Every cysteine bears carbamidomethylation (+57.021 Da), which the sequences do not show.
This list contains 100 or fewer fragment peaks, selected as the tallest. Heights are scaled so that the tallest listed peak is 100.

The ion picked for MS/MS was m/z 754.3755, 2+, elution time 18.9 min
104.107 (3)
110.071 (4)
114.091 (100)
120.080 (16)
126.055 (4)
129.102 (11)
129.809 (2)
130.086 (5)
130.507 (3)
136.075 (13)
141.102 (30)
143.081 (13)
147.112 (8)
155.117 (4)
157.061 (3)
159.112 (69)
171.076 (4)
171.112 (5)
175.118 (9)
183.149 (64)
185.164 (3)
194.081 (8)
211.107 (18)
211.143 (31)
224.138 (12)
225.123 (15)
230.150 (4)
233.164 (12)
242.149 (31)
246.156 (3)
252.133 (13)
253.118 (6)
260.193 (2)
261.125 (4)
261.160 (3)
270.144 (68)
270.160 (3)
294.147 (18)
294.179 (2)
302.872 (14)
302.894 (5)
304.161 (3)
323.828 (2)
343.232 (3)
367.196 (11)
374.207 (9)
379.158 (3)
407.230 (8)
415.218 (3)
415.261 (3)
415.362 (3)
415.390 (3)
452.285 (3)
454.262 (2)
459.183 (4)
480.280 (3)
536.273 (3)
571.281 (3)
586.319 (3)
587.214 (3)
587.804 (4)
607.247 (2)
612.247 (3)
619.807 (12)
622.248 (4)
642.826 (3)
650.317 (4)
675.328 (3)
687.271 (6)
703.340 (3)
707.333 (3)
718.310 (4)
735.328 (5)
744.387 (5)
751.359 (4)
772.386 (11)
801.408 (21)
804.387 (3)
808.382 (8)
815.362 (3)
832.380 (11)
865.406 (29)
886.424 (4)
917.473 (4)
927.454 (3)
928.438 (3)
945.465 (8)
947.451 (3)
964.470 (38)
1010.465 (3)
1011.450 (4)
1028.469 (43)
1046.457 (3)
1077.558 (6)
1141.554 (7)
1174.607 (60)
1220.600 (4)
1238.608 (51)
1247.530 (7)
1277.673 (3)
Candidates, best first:
* [+42.0106]-VQPIYGGTNEIM[+15.9949]K (prob. 0.70)
* anything else (prob. 0.30)
Neutral mass: 1506.736 Da
Annotation: 114.091 a1; 129.102 y1-18; 130.086 y1-17; 136.075 immonium Y; 147.112 y1; 183.149 int(PI-28); 211.143 int(PI); 230.150 y2-64; 242.149 a2; 252.133 b2-18; 253.118 b2-17; 261.125 int(IM[+15.9949]); 270.144 b2; 294.147 y2; 343.232 y3-64; 367.196 b3; 374.207 int(PIY); 379.158 int(YGGT); 407.230 y3; 452.285 a4; 480.280 b4; 536.273 y4; 571.281 y10^2; 586.319 y5-64; 587.804 y11-64^2; 619.807 y11^2; 650.317 y5; 675.328 y12-17^2; 744.387 y7-64; 751.359 y6; 801.408 y8-64; 808.382 y7; 865.406 y8; 964.470 y9-64; 1010.465 y9-18; 1011.450 y9-17; 1028.469 y9; 1077.558 y10-64; 1141.554 y10; 1174.607 y11-64; 1220.600 y11-18; 1238.608 y11

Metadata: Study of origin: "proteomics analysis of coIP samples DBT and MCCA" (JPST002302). Taxonomy: Mus musculus. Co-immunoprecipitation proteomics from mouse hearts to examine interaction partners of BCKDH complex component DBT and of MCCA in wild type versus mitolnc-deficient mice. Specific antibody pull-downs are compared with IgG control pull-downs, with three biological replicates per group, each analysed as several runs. Experimental condition: treatment: anti-MCCA antibody pull-down. Digestion enzyme: trypsin. Measured on Q Exactive (HCD).